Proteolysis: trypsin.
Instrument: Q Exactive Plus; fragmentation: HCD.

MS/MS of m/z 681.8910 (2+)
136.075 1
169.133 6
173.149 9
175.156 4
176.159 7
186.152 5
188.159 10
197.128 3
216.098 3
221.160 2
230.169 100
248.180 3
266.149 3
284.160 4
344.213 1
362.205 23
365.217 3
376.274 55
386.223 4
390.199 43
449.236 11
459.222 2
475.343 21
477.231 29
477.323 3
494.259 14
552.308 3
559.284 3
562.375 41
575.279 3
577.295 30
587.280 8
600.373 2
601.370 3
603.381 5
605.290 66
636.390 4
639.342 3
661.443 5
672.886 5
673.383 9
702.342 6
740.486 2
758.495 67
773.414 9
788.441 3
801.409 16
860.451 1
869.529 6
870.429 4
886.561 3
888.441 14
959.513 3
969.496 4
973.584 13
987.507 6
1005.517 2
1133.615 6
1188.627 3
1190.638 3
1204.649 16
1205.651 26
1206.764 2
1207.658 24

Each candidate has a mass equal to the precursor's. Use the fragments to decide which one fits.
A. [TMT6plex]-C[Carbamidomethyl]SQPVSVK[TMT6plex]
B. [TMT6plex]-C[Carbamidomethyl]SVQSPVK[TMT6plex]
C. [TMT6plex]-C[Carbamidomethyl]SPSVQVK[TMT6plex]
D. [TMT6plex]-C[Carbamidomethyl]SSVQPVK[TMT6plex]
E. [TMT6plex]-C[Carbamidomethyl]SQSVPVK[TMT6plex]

[TMT6plex]-C[Carbamidomethyl]SQPVSVK[TMT6plex], candidate A. The b and y ion matches total 13 for A, 8 for B, 8 for C, 8 for D and 10 for E.

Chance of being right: 0.99
Identified fragments:
230.169  tag ion
758.495  y(5)
605.290  b(3)
376.274  y(1)
390.199  b(1)
562.375  y(3)
577.295  a(3)
477.231  b(2)
362.205  a(1)
475.343  y(2)
801.409  b(5)
888.441  b(6)
973.584  y(7)
449.236  a(2)
673.383  parent-NH3(2+)
773.414  a(5)
587.280  b(3)-H2O
987.507  b(7)
702.342  b(4)
869.529  y(6)-NH3
169.133  int PV-CO
661.443  y(4)
672.886  parent-H2O(2+)
969.496  b(7)-H2O
870.429  b(6)-H2O
284.160  int PVS
197.128  int PV
216.098  int SQ
266.149  int PVS-H2O
959.513  a(7)
459.222  b(2)-H2O
740.486  y(5)-H2O
860.451  a(6)